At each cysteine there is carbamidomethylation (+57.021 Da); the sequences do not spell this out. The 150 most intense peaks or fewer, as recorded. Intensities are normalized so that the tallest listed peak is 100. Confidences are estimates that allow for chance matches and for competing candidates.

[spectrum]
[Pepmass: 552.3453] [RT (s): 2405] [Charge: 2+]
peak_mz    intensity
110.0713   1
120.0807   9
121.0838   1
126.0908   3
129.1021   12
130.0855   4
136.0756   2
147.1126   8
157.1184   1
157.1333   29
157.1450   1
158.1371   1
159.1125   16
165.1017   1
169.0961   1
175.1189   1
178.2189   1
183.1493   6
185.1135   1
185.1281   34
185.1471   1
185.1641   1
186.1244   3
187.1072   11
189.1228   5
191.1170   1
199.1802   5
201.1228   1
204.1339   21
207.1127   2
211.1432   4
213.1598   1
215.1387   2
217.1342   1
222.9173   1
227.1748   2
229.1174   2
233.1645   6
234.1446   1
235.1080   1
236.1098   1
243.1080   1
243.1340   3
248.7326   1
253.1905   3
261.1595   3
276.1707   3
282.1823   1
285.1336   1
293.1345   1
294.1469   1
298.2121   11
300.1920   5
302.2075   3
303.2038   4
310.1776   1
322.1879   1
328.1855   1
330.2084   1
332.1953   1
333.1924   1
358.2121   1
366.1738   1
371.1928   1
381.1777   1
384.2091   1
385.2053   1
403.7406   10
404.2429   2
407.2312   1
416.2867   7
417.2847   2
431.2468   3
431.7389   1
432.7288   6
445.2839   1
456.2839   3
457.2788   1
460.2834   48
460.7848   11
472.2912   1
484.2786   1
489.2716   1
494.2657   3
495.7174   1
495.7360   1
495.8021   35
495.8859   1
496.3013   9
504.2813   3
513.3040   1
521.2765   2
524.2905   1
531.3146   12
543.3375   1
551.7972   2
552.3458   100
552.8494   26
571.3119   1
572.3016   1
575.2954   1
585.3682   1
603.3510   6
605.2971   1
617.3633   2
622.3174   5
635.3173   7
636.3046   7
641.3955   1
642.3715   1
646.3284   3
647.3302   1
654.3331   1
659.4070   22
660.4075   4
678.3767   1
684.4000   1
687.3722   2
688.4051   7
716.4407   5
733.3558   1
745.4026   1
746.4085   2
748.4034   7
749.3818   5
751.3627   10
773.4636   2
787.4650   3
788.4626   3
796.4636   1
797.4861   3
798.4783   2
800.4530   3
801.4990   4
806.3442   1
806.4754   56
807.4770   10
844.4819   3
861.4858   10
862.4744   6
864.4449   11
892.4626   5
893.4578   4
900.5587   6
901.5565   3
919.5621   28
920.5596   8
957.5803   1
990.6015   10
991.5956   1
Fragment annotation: 147.11 -> y1+ | 204.13 -> y2+ | 303.20 -> y3+ | 416.29 -> y4+ | 531.31 -> y5+ | 659.41 -> y6+ | 330.21 -> y6++ | 806.48 -> y7+ | 403.74 -> y7++ | 919.56 -> y8+ | 460.28 -> y8++ | 990.60 -> y9+ | 495.80 -> y9++ | 185.13 -> b2+ | 298.21 -> b3+ | 445.28 -> b4+ | 688.41 -> b6+ | 900.56 -> b8+ | 957.58 -> b9+ | 129.10 -> y1-H2O+ | 130.09 -> y1-NH3+ | 186.12 -> y2-H2O+ | 187.11 -> y2-NH3+ | 513.30 -> y5-H2O+ | 641.40 -> y6-H2O+ | 157.13 -> a2+ | 417.28 -> a4+ | 660.41 -> a6+ | 543.34 -> prec-H2O++ | 552.35 -> prec++ | 185.16 -> internal-LV-CO | 201.12 -> internal-DL-CO | 213.16 -> internal-LV | 229.12 -> internal-DL | 233.16 -> internal-IF-CO | 261.16 -> internal-IF | 276.17 -> internal-FK | 328.19 -> internal-DLV | 332.20 -> internal-AIF | 385.21 -> internal-DLVG | 456.28 -> internal-KDLV | 504.28 -> internal-IFKD | 120.08 -> immonium F | 121.08 -> immonium F isotope | 158.14 -> a2+ isotope | 404.24 -> y7++ isotope | 460.78 -> y8++ isotope | 496.30 -> y9++ isotope | 552.85 -> prec++ isotope | 807.48 -> y7+ isotope | 901.56 -> b8+ isotope | 920.56 -> y8+ isotope | 991.60 -> y9+ isotope
Possible sequences:
#1 LAIFKDLVGK - 99%
Modified residues: none
Elemental formula: C53H90N12O13
Monoisotopic mass: 1102.6750 Da
Precursor error: +0.9 ppm
Matched intensity: 71%
Backbone bonds with an ion: 9 of 9

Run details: Experimental condition: run type: standard; material: synthetic tryptic peptide pool. Note that the data were acquired on Orbitrap Fusion ETD with HCD fragmentation. Sample: chemically synthesised peptides.